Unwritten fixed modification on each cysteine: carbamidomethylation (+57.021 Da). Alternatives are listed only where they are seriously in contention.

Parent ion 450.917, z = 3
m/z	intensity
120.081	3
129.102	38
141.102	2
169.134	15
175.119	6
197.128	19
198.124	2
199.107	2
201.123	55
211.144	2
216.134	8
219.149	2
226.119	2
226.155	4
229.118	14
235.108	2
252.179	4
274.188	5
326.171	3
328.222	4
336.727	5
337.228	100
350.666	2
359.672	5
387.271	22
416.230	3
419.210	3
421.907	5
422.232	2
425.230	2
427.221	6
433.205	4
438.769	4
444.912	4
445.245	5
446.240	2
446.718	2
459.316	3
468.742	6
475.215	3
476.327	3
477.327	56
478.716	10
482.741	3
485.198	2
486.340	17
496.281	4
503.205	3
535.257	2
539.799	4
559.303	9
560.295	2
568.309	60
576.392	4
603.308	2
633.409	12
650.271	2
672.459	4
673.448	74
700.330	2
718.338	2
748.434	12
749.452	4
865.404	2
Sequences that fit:
1) SKGSDKDFVIVR: 0.99
PTMs: none | Theoretical neutral mass: 1349.7303 Da | Backbone bonds with an ion: 11 of 11 | Precursor neutral mass: 1349.729 Da | Residues whose order the peaks leave open: none
Assigned peaks:
- y10²⁺, 568.309
- y3, 387.271
- y4, 486.340
- y6, 748.434
- y5, 633.409
- y10-H2O²⁺, 559.303
- b2, 216.134
- y1, 175.119
- precursor-NH3³⁺, 445.245
- y2, 274.188
- b7²⁺, 359.672
- y11³⁺, 421.907
- y7²⁺, 438.769
- precursor-H2O³⁺, 444.912
- b8²⁺, 433.205
- y9²⁺, 539.799
- y8²⁺, 496.281
- immonium F, 120.081
- b9²⁺, 482.741
- b5, 475.215
- b6, 603.308
- b2-H2O, 198.124
- b7-H2O²⁺, 350.666
- b7, 718.338
- b8, 865.404
- b7-H2O, 700.330
- b2-NH3, 199.107

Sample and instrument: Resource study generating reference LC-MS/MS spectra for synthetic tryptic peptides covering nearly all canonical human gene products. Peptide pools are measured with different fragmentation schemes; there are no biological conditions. Method used for fragmentation: HCD. Material: synthetic peptides.